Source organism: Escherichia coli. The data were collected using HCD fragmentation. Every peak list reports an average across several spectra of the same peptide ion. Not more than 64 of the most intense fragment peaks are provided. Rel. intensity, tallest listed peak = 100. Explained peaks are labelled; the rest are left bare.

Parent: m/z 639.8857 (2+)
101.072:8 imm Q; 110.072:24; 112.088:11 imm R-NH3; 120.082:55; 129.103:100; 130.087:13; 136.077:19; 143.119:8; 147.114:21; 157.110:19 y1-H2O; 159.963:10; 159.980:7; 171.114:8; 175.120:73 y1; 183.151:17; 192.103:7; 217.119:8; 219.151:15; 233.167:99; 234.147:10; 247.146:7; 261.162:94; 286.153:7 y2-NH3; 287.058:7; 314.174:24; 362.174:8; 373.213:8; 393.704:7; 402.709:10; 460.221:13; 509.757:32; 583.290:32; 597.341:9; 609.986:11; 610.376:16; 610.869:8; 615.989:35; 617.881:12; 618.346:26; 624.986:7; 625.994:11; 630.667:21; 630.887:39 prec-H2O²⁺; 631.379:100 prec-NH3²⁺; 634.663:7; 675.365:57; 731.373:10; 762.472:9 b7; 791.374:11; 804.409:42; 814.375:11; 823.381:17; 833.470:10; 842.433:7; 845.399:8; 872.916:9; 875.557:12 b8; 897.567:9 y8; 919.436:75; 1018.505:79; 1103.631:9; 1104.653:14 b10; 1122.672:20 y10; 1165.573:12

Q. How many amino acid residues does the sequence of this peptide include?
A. A total of 11 residues.

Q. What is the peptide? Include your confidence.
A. RPQPGLLLTQR, near certain

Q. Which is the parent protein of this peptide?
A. Uncharacterized Nudix hydrolase NudL (nudL, P43337), residues 41 to 51.

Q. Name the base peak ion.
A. Assignment for m/z 631.379: prec-NH3²⁺, i.e. the whole peptide after loss of ammonia.